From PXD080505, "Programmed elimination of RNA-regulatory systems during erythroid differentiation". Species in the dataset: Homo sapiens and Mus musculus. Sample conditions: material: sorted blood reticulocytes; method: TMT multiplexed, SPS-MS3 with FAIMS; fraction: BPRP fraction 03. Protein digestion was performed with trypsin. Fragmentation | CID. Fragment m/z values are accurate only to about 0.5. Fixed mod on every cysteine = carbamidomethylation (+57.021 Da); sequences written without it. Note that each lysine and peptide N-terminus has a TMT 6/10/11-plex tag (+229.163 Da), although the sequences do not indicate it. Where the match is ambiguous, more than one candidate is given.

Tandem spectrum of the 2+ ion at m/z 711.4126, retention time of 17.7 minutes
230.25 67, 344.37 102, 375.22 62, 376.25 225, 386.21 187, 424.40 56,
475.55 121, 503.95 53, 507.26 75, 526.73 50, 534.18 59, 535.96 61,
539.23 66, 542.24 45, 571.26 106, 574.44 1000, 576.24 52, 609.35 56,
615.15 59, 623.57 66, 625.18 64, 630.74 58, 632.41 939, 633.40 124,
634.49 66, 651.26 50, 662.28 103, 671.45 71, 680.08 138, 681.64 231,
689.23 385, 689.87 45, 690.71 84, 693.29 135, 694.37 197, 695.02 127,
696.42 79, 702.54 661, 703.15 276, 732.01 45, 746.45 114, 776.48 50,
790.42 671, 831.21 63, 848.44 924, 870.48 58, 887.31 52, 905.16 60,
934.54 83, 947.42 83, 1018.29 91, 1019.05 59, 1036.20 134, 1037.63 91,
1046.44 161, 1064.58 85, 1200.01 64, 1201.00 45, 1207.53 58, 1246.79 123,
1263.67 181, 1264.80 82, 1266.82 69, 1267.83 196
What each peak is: y1 +K 376.25, y2 +V 475.55, y3 +V 574.44, y4 +D 689.23, y5 +T 790.42, b1 +R 386.21, b3 +MD 632.41, b5 +TD 848.44, b6 +V 947.42, b7 +V 1046.44, y4-H2O 671.45, b3-NH3 615.15, b5-NH3 831.21, precursor-H2O++ 702.54, b3 isotope 633.40
Call: RMDTDVVK
Est. probability: 0.99
Alternatives: nothing close
PTMs: only the fixed ones; Molecular formula: C55[13C]8H110N14[15N]2O18S; Error: -0.5 ppm; Explained intensity: 57%; Bonds covered: 6 of 7; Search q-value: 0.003; Residues whose order the peaks leave open: M2-D3